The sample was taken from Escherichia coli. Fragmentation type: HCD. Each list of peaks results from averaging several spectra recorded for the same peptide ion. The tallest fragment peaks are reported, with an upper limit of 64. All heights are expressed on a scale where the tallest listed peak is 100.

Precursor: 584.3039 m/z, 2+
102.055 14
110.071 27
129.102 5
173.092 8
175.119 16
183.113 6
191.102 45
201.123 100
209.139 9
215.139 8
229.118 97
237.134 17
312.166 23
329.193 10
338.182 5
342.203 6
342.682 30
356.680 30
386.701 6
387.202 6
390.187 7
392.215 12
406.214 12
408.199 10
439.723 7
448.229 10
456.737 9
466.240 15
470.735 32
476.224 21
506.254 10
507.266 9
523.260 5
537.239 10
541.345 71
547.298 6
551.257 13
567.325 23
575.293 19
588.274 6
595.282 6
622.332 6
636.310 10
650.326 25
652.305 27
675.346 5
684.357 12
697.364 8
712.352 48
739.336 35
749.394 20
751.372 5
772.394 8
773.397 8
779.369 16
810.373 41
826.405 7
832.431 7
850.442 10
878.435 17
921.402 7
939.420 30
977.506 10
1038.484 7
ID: VELENGHVVTA (confident)
Modifications: none | Formula: C50H82N14O18 | Explained intensity: 36% | Bond coverage: 6 of 10 | From protein: Translation initiation factor IF-1 (infA, P69222) | Protein positions: 24-34 | Species: Escherichia coli
Fragment assignments:
y(2): 191.102
y(7): 697.364
y(8): 826.405
b(2): 229.118
b(3): 342.203
b(7): 779.369
b(7)++: 390.187
b(8): 878.435
b(8)++: 439.723
b(9): 977.506
y(2)-H2O: 173.092
a(2): 201.123
a(7): 751.372
a(8): 850.442
precursor-H2O++: 575.293
int. NGHV: 408.199
E immonium: 102.055
H immonium: 110.071